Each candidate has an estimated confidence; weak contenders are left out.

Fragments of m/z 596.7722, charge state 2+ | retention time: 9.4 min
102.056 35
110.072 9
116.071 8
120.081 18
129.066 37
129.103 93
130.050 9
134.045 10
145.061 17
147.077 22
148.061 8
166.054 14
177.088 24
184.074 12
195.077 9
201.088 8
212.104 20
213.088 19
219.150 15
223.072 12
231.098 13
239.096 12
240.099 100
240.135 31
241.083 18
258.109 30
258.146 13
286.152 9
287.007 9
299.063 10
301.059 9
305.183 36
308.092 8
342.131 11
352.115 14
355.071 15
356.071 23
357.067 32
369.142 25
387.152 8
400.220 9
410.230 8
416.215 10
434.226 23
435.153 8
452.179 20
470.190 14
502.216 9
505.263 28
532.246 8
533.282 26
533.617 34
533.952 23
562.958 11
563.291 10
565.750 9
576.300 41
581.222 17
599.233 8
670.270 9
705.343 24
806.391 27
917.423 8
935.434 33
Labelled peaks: b2-H2O at 240.10; y6 at 576.30; y3 at 305.18; a1 at 102.06; y9 at 935.43; int. EK-H2O at 240.14; b2 at 258.11; y5 at 505.26; y8 at 806.39; b3-H2O at 369.14; y2 at 177.09; y7 at 705.34; y4 at 434.23; int. ET-H2O at 213.09; b2-NH3 at 241.08; b4-H2O at 470.19; int. ET at 231.10; int. EK at 258.15; y4-H2O at 416.22; int. AAEK at 400.22; b6-H2O at 670.27; int. EA at 201.09; y10++ at 532.25; b3 at 387.15; y9-H2O at 917.42; b5-H2O at 599.23
Best candidate: EQETEAAEKSA
Estimated confidence: confident
Modifications: none
Chemical formula: C47H77N13O23
Matched intensity: 49%
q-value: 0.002
Organism: Mus musculus
Precursor neutral mass: 1191.530 Da

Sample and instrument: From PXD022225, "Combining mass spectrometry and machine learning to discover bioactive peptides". The sample is from Mus musculus. Enzyme: none (no digestion step). The method of fragmentation was HCD.